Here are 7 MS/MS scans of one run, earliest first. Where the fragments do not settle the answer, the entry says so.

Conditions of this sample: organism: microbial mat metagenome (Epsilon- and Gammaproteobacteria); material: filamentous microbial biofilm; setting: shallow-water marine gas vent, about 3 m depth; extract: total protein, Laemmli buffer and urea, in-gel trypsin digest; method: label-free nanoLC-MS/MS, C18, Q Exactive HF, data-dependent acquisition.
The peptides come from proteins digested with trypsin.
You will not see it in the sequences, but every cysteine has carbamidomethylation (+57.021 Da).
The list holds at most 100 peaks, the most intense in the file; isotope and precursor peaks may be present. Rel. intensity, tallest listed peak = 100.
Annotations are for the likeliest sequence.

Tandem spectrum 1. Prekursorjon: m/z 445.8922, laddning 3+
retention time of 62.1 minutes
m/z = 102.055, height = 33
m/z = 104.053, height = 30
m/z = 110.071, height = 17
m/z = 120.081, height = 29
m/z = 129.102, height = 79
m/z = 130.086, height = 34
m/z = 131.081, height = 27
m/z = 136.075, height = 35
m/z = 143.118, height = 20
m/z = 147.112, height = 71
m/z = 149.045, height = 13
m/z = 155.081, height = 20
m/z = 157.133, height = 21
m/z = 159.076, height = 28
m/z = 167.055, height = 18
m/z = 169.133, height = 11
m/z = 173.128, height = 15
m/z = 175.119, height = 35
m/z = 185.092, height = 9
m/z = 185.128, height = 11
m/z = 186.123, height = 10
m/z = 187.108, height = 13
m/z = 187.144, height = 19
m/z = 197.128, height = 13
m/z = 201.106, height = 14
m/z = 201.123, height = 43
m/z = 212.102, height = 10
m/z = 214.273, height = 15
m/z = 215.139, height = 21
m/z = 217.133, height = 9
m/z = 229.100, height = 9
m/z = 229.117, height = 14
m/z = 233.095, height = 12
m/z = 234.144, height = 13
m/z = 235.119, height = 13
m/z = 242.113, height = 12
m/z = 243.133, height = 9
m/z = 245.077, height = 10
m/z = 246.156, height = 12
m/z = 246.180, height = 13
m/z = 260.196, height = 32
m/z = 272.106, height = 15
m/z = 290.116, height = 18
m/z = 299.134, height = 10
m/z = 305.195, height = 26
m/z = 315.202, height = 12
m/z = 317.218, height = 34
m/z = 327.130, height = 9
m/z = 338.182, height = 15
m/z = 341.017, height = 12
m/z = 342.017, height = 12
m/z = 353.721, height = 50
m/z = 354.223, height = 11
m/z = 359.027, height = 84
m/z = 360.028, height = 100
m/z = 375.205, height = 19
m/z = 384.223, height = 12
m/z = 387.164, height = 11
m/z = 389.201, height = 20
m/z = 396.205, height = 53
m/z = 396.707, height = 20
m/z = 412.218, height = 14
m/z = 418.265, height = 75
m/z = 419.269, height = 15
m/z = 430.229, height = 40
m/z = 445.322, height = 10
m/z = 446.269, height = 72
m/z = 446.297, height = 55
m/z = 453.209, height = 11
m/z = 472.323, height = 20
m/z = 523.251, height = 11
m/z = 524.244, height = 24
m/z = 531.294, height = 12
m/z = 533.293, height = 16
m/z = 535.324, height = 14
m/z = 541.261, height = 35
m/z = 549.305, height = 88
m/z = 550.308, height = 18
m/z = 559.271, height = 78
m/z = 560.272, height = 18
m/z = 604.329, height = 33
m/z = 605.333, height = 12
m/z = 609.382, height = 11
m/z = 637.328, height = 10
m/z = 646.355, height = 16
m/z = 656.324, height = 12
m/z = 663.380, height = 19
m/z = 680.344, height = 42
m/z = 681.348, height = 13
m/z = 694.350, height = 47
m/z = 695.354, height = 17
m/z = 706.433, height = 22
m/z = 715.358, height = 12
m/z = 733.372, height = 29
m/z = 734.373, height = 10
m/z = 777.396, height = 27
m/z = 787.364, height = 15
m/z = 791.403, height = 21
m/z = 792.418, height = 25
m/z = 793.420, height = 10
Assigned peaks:
* 102.055 = immonium E
* 104.053 = immonium M
* 129.102 = y1-H2O
* 130.086 = y1-NH3
* 147.112 = y1
* 201.123 = y4-NH3++
* 260.196 = y2
* 315.202 = b3
* 317.218 = y3
* 412.218 = b4-H2O
* 418.265 = y4
* 419.269 = y4 M+1
* 430.229 = b4
* 541.261 = b5-H2O
* 559.271 = b5
* 560.272 = b5 M+1
* 656.324 = b6
* 787.364 = b7
Possible sequences: {"KSVDEPMETGIK isolated at M+2": 0.90}

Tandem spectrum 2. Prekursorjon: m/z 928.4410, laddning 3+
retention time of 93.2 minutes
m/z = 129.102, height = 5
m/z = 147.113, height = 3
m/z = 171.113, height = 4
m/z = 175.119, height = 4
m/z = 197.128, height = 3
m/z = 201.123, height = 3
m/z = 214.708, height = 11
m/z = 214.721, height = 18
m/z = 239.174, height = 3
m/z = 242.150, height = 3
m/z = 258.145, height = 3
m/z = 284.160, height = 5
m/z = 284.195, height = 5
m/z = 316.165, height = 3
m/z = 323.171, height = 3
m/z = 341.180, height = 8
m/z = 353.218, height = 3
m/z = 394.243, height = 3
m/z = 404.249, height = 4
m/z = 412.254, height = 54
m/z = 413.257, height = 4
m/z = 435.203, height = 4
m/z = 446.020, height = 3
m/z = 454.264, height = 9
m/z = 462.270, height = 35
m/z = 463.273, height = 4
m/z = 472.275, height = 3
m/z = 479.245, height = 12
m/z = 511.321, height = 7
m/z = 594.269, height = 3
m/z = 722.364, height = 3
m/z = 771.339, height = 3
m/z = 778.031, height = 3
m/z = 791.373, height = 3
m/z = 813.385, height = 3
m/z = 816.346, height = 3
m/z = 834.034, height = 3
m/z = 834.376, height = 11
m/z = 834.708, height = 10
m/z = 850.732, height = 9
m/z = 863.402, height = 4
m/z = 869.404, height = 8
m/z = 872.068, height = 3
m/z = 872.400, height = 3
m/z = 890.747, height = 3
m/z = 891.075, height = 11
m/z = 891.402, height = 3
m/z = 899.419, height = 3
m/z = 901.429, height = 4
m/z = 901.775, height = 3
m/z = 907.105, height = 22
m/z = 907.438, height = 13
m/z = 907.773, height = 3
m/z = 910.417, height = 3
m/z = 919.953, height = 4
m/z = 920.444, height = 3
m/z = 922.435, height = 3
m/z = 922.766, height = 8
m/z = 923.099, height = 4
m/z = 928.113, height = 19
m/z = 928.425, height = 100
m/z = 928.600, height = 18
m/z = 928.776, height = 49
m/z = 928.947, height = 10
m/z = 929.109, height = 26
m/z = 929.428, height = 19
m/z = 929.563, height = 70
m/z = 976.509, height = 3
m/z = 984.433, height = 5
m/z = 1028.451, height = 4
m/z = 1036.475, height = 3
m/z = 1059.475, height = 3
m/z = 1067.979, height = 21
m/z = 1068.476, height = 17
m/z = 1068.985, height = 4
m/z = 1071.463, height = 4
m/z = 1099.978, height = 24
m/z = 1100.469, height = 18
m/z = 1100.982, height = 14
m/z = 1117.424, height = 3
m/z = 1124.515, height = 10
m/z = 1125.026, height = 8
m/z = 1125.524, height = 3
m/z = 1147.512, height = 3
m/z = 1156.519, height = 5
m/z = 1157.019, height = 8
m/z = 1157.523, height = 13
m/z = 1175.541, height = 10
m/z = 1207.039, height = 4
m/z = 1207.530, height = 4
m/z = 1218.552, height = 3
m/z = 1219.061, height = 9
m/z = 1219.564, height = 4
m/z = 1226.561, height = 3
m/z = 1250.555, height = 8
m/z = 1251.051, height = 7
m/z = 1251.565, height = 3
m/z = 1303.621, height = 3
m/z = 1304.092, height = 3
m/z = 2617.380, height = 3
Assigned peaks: no ion series assigned
Possible sequences: unknown

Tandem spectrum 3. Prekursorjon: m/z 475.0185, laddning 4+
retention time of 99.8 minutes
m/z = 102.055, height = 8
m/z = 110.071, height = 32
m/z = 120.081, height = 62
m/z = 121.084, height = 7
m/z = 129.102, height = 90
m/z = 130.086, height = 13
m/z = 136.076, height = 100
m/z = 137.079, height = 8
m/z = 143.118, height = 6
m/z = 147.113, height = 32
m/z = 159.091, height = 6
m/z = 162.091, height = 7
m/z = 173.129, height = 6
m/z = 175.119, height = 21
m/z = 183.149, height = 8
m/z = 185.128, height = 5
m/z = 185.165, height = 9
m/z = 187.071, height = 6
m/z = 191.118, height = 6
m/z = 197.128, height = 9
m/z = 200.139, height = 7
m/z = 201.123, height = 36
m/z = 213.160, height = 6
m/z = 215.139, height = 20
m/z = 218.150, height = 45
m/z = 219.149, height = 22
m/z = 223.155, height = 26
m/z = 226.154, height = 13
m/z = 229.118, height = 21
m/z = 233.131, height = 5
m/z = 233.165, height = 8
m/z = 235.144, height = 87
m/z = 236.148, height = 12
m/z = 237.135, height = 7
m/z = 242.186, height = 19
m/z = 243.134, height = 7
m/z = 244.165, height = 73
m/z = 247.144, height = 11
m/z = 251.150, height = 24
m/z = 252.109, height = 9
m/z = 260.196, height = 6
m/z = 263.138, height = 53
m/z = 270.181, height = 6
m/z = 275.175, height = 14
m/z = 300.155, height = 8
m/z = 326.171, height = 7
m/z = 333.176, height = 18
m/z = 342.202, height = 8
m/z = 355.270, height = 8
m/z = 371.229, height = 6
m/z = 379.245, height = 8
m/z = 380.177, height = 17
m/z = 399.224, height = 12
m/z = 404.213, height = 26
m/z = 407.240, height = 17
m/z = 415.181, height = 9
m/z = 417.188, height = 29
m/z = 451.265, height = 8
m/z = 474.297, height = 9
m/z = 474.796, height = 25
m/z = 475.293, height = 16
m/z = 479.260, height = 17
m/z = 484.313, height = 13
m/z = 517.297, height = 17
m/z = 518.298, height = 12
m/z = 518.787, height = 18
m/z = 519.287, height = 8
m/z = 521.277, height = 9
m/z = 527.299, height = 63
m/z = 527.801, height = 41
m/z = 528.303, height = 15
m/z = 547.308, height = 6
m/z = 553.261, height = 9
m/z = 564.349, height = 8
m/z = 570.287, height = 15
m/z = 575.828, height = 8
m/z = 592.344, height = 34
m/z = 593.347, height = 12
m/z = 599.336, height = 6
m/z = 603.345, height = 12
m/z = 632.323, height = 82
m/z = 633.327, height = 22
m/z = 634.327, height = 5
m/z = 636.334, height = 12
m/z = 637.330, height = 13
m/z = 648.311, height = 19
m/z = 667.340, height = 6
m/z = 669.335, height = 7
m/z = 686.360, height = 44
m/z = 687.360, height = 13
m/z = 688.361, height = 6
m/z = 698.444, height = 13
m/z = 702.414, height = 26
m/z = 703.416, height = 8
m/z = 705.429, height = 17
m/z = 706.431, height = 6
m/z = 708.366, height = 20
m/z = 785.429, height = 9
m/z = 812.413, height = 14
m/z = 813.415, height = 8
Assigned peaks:
* 102.055 = immonium E
* 129.102 = y1-H2O
* 130.086 = y1-NH3
* 147.113 = y1
* 200.139 = y2-H2O
* 201.123 = y2-NH3
* 218.150 = y2
* 242.186 = b2
* 300.155 = internal-DIA
* 326.171 = internal-PLD
* 333.176 = y3
* 342.202 = internal-LDI
* 355.270 = b3
* 371.229 = internal-KLE
* 404.213 = y4
* 415.181 = internal-DIAD
* 484.313 = b4
* 517.297 = y5
* 518.298 = y5 M+1
* 518.787 = b9-NH3++
* 519.287 = b9-NH3++ M+1
* 527.299 = b9++
* 527.801 = b9++ M+1
* 528.303 = b9++ M+2
* 570.287 = internal-PTKEN
* 575.828 = b10++
* 632.323 = y6
* 633.327 = y6 M+1
* 634.327 = y6 M+2
* 667.340 = internal-PTKENP
Possible sequences: {"LKLEPTKENPLDIADAK isolated at M+2": 0.99}

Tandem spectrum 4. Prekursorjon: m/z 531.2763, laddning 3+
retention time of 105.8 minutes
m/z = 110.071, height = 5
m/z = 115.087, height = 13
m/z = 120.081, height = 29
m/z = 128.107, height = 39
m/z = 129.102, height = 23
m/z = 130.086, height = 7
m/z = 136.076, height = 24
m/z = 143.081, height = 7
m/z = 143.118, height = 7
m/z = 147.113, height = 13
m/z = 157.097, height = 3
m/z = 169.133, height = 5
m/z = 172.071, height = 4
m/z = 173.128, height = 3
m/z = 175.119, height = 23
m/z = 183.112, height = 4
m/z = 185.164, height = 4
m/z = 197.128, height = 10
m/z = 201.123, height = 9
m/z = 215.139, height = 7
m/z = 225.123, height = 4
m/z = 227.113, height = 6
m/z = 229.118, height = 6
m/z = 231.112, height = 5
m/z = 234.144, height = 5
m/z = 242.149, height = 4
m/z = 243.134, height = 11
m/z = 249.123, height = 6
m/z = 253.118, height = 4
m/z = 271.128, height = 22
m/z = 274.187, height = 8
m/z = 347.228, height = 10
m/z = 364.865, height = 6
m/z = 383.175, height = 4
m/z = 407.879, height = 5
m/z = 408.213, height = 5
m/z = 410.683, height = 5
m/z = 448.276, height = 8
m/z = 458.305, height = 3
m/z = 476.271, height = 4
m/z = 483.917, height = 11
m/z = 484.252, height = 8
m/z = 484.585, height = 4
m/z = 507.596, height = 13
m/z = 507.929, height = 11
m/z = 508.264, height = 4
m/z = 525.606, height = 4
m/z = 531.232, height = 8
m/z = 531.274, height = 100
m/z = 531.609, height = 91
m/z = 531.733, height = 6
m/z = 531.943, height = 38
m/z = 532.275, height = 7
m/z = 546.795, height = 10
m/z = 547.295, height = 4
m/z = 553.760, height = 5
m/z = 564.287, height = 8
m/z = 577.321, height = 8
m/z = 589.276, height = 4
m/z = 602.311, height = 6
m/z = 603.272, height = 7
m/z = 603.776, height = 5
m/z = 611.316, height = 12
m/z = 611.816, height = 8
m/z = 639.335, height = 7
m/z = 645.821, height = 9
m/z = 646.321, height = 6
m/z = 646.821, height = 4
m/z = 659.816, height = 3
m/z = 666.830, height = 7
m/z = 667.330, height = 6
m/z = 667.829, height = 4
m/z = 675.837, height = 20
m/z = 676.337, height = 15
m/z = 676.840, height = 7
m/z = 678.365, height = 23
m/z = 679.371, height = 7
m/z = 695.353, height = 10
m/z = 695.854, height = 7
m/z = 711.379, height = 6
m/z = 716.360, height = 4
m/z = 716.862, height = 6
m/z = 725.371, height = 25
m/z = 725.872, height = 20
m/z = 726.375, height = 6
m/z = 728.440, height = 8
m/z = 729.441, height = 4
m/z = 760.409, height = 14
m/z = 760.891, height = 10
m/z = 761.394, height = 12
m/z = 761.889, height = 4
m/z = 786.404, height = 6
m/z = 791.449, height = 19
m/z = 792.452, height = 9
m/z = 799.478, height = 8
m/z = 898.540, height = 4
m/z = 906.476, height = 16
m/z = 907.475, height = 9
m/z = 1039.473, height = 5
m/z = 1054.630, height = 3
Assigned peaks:
* 115.087 = a2
* 143.081 = b2
* 172.071 = internal-GGG
* 175.119 = y1
* 242.149 = b3
* 274.187 = y2
* 458.305 = y4
* 483.917 = y15+++
* 484.252 = y15+++ M+1
* 484.585 = y15+++ M+2
* 507.596 = y16+++
* 507.929 = y16+++ M+1
* 508.264 = y16+++ M+2
* 531.274 = parent+++
* 531.609 = parent+++ M+1
* 531.943 = parent+++ M+2
* 532.275 = parent+++ M+3
* 602.311 = y13-H2O++
* 611.316 = y13++
* 611.816 = y13++ M+1
* 666.830 = y14-H2O++
* 667.330 = y14-H2O++ M+1
* 667.829 = y14-H2O++ M+2
* 675.837 = y14++
* 676.337 = y14++ M+1
* 676.840 = y14++ M+2
* 716.360 = y15-H2O++
* 716.862 = y15-NH3++
* 725.371 = y15++
* 725.872 = y15++ M+1
* 726.375 = y15++ M+2
* 728.440 = y8
* 729.441 = y8 M+1
* 760.891 = y16++
* 761.394 = y16++ M+1
* 761.889 = y16++ M+2
* 799.478 = y9
* 898.540 = y10
* 1054.630 = y12
Possible sequences: {"AAVEEGVVAGGGVALVR with a calcium ion in place of two protons (+37.947 Da); the site is not settled": 0.90}

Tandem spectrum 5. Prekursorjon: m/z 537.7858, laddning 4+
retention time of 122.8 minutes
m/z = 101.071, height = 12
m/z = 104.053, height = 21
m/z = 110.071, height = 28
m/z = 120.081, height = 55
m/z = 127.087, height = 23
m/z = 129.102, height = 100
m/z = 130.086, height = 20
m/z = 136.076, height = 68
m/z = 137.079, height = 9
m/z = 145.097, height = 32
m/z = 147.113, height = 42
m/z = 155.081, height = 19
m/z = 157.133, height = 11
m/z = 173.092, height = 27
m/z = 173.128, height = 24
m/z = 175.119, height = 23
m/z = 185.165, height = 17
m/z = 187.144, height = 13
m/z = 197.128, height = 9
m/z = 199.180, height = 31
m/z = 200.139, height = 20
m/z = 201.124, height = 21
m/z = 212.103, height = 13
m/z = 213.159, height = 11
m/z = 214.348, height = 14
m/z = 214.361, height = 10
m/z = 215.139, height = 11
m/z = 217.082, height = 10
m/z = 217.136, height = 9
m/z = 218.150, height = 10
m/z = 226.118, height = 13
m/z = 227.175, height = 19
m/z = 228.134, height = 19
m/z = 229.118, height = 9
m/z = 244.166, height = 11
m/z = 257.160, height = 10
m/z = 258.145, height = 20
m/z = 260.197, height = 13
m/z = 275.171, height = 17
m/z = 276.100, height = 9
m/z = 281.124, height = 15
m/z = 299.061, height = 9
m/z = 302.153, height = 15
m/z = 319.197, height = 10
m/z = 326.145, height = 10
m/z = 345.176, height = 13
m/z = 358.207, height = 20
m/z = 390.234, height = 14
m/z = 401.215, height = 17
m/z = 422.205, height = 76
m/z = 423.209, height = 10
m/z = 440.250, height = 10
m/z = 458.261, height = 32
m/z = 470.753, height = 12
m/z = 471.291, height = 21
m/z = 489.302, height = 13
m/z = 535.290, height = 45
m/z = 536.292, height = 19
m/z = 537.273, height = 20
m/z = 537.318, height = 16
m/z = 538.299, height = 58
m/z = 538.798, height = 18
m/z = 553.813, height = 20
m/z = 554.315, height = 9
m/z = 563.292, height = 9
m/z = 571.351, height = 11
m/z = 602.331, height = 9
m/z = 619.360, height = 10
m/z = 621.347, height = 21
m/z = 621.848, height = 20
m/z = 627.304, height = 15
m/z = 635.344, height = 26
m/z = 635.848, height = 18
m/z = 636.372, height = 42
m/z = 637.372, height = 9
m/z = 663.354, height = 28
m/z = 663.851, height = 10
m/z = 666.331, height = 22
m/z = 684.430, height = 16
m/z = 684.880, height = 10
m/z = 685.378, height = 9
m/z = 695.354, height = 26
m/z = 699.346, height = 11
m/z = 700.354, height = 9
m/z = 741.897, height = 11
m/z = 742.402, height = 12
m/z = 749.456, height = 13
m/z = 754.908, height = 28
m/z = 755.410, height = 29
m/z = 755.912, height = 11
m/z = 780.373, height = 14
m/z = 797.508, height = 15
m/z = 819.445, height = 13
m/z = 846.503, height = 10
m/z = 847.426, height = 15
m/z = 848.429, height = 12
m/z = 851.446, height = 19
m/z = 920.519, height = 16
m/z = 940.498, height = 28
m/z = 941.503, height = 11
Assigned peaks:
* 101.071 = immonium Q
* 104.053 = immonium M
* 110.071 = immonium H
* 129.102 = y1-H2O
* 130.086 = y1-NH3
* 136.076 = immonium Y
* 137.079 = immonium Y M+1
* 147.113 = y1
* 173.092 = b3++
* 217.082 = b2
* 257.160 = y2-H2O
* 258.145 = y2-NH3
* 275.171 = y2
* 345.176 = b3
* 358.207 = y3-CH4SO
* 422.205 = y3
* 423.209 = y3 M+1
* 440.250 = b4-H2O
* 458.261 = b4
* 471.291 = y4-CH4SO
* 535.290 = y4
* 536.292 = y4 M+1
* 553.813 = b10++
* 554.315 = b10++ M+1
* 602.331 = y5-CH4SO
* 635.344 = b11++
* 635.848 = b11++ M+1
* 666.331 = y5
* 684.430 = b6
* 684.880 = b12++
* 685.378 = b12++ M+1
* 741.897 = b13++
* 742.402 = b13++ M+1
* 780.373 = y6
* 797.508 = b7
Possible sequences: {"TDKIILIHN(+0.98)GYVNMIM(+15.99)QK": 0.85, "TDKIILIHN(+0.98)GYVNM(+15.99)IMQK": 0.10}

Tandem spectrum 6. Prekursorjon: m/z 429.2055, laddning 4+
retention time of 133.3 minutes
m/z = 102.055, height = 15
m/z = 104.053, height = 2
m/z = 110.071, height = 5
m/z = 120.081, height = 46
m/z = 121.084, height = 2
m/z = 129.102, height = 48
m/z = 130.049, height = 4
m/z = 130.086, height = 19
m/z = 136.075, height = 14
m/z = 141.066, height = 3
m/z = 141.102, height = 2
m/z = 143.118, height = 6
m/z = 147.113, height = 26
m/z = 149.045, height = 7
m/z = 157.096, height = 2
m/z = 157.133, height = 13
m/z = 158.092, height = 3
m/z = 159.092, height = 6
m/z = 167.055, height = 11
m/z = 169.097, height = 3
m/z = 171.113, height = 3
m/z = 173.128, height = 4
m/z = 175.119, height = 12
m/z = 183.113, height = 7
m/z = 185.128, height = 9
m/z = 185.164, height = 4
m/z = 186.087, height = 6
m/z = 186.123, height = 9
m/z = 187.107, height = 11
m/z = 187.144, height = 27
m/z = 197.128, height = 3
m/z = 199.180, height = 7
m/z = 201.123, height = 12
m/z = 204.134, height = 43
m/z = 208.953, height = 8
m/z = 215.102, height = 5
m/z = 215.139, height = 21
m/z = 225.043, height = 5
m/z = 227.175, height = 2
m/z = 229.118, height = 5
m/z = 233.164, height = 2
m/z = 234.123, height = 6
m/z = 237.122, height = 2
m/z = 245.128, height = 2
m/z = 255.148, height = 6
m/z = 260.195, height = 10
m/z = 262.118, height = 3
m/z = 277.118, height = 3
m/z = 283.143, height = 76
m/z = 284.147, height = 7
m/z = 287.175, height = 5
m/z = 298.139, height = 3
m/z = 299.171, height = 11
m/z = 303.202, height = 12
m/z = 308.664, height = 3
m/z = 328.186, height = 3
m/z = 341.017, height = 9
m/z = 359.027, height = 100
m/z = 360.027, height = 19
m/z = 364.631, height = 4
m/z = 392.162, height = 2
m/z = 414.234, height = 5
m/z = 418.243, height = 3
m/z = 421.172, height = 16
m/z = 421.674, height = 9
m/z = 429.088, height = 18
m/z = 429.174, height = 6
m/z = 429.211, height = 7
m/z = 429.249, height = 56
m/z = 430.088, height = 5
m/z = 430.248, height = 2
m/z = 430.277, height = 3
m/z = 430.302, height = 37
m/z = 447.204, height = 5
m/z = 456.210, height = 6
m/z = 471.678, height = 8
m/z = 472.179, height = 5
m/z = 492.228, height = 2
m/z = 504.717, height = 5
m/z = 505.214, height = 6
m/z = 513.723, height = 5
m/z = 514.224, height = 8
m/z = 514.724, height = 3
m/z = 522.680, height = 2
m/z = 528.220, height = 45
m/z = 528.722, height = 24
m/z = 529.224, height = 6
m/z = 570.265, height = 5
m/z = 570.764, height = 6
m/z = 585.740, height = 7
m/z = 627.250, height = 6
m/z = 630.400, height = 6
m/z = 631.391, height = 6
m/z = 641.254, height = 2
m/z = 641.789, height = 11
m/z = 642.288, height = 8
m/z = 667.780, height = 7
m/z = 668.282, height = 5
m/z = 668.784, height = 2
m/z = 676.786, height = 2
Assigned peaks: no ion series assigned
Possible sequences: not identified

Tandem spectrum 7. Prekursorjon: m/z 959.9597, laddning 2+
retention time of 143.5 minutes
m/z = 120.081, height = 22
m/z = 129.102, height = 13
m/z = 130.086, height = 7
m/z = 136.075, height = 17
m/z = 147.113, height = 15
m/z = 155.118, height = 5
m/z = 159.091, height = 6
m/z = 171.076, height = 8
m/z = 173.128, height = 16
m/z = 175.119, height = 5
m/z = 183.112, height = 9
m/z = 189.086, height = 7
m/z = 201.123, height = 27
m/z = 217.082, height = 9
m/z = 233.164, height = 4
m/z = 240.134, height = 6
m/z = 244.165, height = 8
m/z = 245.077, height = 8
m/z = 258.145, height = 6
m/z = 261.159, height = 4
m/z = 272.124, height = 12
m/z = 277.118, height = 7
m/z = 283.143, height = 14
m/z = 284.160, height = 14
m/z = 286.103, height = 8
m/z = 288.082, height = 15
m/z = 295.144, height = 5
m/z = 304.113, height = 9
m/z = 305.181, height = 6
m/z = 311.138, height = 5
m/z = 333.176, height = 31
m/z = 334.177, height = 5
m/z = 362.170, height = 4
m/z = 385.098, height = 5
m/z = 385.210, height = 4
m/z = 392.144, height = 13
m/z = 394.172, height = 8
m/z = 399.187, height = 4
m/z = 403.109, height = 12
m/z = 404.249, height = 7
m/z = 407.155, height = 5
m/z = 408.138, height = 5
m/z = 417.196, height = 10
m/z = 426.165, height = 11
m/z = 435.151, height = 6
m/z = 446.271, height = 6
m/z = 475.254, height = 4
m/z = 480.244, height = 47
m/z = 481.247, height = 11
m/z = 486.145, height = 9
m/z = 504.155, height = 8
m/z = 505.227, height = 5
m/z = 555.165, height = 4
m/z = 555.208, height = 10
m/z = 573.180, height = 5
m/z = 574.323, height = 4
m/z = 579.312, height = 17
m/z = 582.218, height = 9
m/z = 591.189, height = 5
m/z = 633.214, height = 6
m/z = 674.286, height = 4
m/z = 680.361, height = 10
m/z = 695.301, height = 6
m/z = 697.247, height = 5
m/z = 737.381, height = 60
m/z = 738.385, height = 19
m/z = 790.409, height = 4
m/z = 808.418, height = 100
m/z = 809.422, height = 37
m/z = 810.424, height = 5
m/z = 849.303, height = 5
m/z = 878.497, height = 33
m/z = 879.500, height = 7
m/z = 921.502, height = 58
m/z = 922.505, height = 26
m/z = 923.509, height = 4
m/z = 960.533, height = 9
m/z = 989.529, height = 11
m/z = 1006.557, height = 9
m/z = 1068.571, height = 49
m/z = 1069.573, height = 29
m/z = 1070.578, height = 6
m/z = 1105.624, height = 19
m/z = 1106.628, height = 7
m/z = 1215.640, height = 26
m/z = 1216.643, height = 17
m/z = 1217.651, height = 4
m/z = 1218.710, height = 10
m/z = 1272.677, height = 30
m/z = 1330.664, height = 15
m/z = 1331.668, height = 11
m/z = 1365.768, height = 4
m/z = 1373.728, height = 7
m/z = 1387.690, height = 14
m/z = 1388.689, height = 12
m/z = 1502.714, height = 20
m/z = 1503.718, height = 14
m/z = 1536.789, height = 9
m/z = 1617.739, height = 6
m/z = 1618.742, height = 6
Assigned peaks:
* 120.081 = immonium F
* 129.102 = y1-H2O
* 130.086 = y1-NH3
* 147.113 = y1
* 171.076 = internal-ST-H2O
* 173.128 = internal-TV-CO
* 183.112 = internal-TV-H2O
* 189.086 = internal-ST
* 201.123 = internal-TV
* 217.082 = internal-EN(+0.98)-CO
* 233.164 = internal-FI-CO
* 245.077 = internal-EN(+0.98)
* 258.145 = y2-H2O
* 261.159 = internal-FI
* 288.082 = internal-N(+0.98)GD
* 295.144 = internal-FF
* 333.176 = y3
* 334.177 = y3 M+1
* 399.187 = b4-H2O
* 417.196 = b4
* 435.151 = internal-N(+0.98)GDF
* 480.244 = y4
* 481.247 = y4 M+1
* 579.312 = y5
* 680.361 = y6
* 737.381 = y7
* 738.385 = y7 M+1
* 790.409 = y8-H2O
* 808.418 = y8
* 809.422 = y8 M+1
* 810.424 = y8 M+2
* 921.502 = y9
* 922.505 = y9 M+1
* 923.509 = y9 M+2
* 1068.571 = y10
* 1069.573 = y10 M+1
* 1070.578 = y10 M+2
* 1215.640 = y11
* 1216.643 = y11 M+1
* 1217.651 = y11 M+2
* 1330.664 = y12
* 1331.668 = y12 M+1
* 1387.690 = y13
* 1388.689 = y13 M+1
* 1502.714 = y14
* 1503.718 = y14 M+1
Possible sequences: {"VSTEN(+0.98)GDFFIAGTVFGEK": 0.95, "VTSEN(+0.98)GDFFIAGTVFGEK": 0.05}